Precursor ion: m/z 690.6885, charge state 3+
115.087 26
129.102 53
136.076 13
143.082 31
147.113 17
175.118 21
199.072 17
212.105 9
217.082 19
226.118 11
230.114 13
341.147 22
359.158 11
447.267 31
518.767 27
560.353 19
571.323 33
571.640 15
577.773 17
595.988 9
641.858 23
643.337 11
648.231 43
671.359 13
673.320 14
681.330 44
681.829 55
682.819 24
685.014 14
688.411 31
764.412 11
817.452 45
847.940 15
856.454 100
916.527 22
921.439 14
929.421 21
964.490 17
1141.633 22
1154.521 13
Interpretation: AASEPSKEEPQVEQLGSKR 99%
Chemical formula: C86H144N26O33; Calculated mass: 2069.0389 Da; Precursor error: +2.3 ppm; Source protein: Uncharacterized protein C6orf47 (C6orf47, O95873); Taxon: Homo sapiens; Neutral mass: 2069.044 Da; Order not fixed by the main ion series: P5-S6, K7-E9, P10-Q11, G16-K18
Labelled peaks: 115.09 a2, 143.08 b2, 175.12 y1, 199.07 SE-H2O internal, 212.11 b3-H2O, 217.08 SE internal, 226.12 PQ internal, 230.11 b3, 341.15 b4-H2O, 359.16 b4, 447.27 y4, 560.35 y5, 571.32 y10++, 577.77 b11++, 682.82 b13-H2O++, 685.01 parent-NH3+++, 688.41 y6, 764.41 y13++, 817.45 y7, 847.94 y15-NH3++, 856.45 y15++, 916.53 y8, 929.42 b9, 964.49 y17++, 1141.63 y10, 1154.52 b11

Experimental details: The sample was sourced from Homo sapiens. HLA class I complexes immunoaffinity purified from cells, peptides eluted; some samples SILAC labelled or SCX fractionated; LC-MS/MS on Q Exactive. Conditions of this sample: strain: HCC1143; material: cells; extract: HLA class I bound peptides (immunoprecipitation); method: Q Exactive. Note that fragmentation was by HCD.